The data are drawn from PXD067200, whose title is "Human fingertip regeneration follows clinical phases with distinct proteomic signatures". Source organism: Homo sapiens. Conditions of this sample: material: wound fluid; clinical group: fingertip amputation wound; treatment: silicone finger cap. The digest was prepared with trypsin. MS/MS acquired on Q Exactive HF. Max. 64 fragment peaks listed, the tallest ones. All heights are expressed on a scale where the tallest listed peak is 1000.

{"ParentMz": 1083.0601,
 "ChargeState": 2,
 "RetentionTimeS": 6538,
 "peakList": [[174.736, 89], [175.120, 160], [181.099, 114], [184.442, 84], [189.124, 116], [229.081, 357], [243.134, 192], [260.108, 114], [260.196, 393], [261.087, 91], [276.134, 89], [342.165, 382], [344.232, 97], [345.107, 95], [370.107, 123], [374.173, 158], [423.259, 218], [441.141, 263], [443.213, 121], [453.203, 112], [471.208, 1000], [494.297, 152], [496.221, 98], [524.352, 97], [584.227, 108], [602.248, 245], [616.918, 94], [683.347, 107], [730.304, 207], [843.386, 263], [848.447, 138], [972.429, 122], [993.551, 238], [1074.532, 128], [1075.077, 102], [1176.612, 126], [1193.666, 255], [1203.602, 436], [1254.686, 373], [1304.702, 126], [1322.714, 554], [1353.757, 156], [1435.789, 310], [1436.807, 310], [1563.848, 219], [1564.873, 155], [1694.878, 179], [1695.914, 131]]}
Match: (ac)-ADLEMQIESLKEELAYLK (prob. 90%)
Modified residues: acetylation on the N-terminus
Formula: C96H157N21O33S
Theoretical neutral mass: 2164.0973 Da
Explained intensity: 65%
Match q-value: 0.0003
From protein: Keratin, type I cytoskeletal 14 (KRT14, P02533)
Position in protein: 233-250
Organism: Homo sapiens
Measured neutral mass: 2164.106 Da
Order not shown by the fragments: A1-D2, S9-L10, K11-L14, L17-K18
Peak labels: 229.081 b2; 243.134 internal LE; 260.108 internal MQ; 260.196 y2; 261.087 internal EM; 342.165 b3; 374.173 internal LEM; 423.259 y3; 443.213 a4; 453.203 b4-H2O; 471.208 b4; 494.297 y4; 584.227 b5-H2O; 602.248 b5; 730.304 b6; 843.386 b7; 848.447 y7-NH3; 972.429 b8; 993.551 y8; 1074.532 precursor-NH3++; 1193.666 y10; 1304.702 y11-H2O; 1322.714 y11; 1435.789 y12; 1563.848 y13; 1694.878 y14